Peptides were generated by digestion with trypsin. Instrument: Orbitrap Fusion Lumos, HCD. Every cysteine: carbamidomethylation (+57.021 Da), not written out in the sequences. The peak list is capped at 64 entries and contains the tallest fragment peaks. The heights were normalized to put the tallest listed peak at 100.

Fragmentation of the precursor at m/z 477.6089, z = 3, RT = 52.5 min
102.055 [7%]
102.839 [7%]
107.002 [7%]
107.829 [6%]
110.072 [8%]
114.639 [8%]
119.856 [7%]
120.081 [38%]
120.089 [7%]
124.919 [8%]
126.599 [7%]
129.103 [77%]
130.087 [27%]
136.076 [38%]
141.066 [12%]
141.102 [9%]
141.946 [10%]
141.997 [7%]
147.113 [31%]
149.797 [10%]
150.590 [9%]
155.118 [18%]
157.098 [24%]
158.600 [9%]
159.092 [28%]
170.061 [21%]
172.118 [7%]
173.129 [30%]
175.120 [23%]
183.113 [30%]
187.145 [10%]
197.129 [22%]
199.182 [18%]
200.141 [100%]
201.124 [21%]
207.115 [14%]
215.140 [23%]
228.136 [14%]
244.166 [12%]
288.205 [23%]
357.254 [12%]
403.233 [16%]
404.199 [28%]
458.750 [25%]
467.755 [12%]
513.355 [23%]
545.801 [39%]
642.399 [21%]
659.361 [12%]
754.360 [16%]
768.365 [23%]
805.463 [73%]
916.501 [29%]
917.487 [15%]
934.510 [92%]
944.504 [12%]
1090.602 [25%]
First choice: NLLGVEYQ(+0.98)RPIK (confident)
Mods: deamidation on Q8
Calculated mass: 1429.7929 Da
Bond coverage: 8 of 11
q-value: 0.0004
Measured neutral mass: 1429.805 Da
Order not fixed by the main ion series: N1-L2, G4-V5, P10-I11
What each peak is:
ion	m/z
immonium E	102.055
y1-H2O	129.103
y1-NH3	130.087
immonium Y	136.076
y1	147.113
internal GV	157.098
a2	200.141
b2	228.136
y3	357.254
y6++	403.233
y7-H2O++	458.750
y7++	467.755
y4	513.355
y9++	545.801
y5	642.399
y6	805.463
y7-H2O	916.501
y7-NH3	917.487
y7	934.510
y9	1090.602